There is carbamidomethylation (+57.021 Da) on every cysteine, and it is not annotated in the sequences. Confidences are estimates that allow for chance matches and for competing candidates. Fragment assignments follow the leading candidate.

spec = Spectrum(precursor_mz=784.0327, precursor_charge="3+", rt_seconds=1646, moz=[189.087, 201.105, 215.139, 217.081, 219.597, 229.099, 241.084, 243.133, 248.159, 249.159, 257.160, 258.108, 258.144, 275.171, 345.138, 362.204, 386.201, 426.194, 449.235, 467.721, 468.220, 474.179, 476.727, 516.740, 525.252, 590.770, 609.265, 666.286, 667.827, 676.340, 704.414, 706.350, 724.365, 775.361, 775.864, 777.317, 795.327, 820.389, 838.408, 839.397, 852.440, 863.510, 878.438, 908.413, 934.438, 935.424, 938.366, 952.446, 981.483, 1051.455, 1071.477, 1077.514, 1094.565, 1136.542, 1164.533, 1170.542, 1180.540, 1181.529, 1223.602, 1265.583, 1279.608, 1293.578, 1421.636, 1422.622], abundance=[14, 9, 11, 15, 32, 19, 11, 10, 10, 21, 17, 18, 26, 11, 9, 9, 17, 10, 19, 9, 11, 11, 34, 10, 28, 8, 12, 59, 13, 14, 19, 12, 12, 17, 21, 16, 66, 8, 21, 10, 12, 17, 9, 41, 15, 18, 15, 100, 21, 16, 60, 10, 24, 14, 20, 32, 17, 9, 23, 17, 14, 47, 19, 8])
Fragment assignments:
248.159  y2
362.204  y3
449.235  y4
609.265  y5
666.286  y6
795.327  y7
908.413  y8
1071.477  y9
1170.542  y10
243.133  b2
724.365  b7
838.408  b8
952.446  b9
476.727  b9²⁺
525.252  b10²⁺
1180.540  b11
590.770  b11²⁺
1279.608  b12
777.317  y7-H2O
706.350  b7-H2O
820.389  b8-H2O
934.438  b9-H2O
935.424  b9-NH3
467.721  b9-H2O²⁺
516.740  b10-NH3²⁺
215.139  a2
201.105  PM-CO internal
229.099  PM internal
258.144  GTV internal
Plausible peptides:
#1 EISHGTVNNPMVYIEGCSNTK: 0.99
PTMs: only the fixed ones
Formula: C98H156N28O35S2
Matched intensity: 55%
Cleavages seen: 14 of 20
Protein: T-complex protein 1 subunit epsilon (PF3D7_0320300, O97282)
Taxon: Plasmodium falciparum
Residues the ladder does not order: E1-I2, S3-V7, T20-K21

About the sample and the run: This sample is of Plasmodium falciparum 3D7 origin. Digestion: trypsin. The measurements used Q Exactive HF as the mass spectrometer and HCD for fragmentation.